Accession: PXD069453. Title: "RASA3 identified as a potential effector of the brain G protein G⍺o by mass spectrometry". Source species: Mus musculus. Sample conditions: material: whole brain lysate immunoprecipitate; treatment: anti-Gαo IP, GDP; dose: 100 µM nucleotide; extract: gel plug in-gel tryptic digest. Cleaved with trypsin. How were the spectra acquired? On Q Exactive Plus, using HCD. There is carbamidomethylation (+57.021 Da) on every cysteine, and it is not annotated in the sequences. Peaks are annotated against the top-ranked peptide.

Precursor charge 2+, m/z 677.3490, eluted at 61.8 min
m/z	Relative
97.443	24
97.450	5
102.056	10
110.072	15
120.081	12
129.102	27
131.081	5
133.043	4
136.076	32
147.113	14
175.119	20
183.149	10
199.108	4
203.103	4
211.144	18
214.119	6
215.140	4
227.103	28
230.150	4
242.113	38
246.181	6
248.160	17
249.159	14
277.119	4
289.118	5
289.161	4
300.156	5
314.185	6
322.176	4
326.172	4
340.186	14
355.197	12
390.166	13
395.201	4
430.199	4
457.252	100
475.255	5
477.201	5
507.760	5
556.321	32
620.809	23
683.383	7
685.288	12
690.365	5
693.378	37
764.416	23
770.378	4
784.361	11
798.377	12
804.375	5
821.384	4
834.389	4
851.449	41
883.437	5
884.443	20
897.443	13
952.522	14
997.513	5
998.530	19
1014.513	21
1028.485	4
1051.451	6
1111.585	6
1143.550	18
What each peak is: 175.119 = y1+ +R, 289.161 = y3+ +GG, 457.252 = y5+ +PA, 556.321 = y6+ +V, 693.378 = y7+ +H, 764.416 = y8+ +A, 851.449 = y9+ +S, 1014.513 = y10+ +Y, 507.760 = y10++, 1143.550 = y11+ +E, 620.809 = y12++ +P, 211.144 = b2+ +LP, 340.186 = b3+ +E, 798.377 = b7+, 897.443 = b8+ +V, 322.176 = b3-H2O+, 183.149 = a2+, 770.378 = a7+, 199.108 = PE-CO internal, 227.103 = PE internal, 390.166 = PEY internal, 395.201 = SAHV internal, 477.201 = PEYS internal, 102.056 = imm(E), 110.072 = imm(H), 136.076 = imm(Y)
Candidates, best first:
#1 LPEYSAHVPAGGR (confidence 99%)
Modified residues: none
Formula: C60H92N18O18
Calculated monoisotopic mass: 1352.6837 Da
Precursor error: -0.2 ppm
Matched intensity: 59%
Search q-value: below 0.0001
Source protein: Capping protein inhibiting regulator of actin like (Cracdl, E9Q3M9)
Protein positions: 804-816
Organism: Mus musculus
Residues the ladder does not order: P9-A10